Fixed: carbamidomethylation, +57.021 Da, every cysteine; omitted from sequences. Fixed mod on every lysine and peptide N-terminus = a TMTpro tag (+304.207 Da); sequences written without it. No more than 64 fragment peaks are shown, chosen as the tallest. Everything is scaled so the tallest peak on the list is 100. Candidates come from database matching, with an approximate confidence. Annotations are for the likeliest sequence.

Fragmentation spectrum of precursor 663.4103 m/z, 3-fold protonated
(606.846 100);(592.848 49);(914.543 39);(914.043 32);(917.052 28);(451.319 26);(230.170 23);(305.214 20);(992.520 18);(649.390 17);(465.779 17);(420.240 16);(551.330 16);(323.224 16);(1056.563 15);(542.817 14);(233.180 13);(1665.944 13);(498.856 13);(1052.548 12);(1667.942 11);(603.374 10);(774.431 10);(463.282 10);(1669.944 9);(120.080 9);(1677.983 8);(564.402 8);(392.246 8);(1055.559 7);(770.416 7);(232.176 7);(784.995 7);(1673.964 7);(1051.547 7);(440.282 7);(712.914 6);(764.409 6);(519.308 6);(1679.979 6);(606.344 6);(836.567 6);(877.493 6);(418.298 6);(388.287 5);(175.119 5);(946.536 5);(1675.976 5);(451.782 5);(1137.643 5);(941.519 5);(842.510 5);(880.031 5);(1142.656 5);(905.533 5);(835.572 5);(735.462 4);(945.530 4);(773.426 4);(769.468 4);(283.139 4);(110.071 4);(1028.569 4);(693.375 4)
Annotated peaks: [(451.319, "y1"), (305.214, "tag ion"), (992.520, "b7"), (420.240, "b1"), (498.856, "y3^2"), (564.402, "y2"), (392.246, "a1"), (784.995, "y9^2"), (712.914, "b8^2"), (764.409, "b5"), (519.308, "b2"), (606.344, "b3"), (877.493, "b6"), (735.462, "y8^2"), (693.375, "b4")]
Possible identities:
* DVSSALDKLK: very high, 99%
Chemical formula: C70[13C]21H157N15[15N]6O26; Explained intensity: 20%; Cleavages seen: 9 of 9; From protein: Apolipoprotein C-I (APOC1, P02654); Organism: Homo sapiens; Precursor neutral mass: 1987.209 Da

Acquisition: The sample under study is from Homo sapiens. Digest: trypsin. Acquired on Orbitrap Exploris 480 with HCD.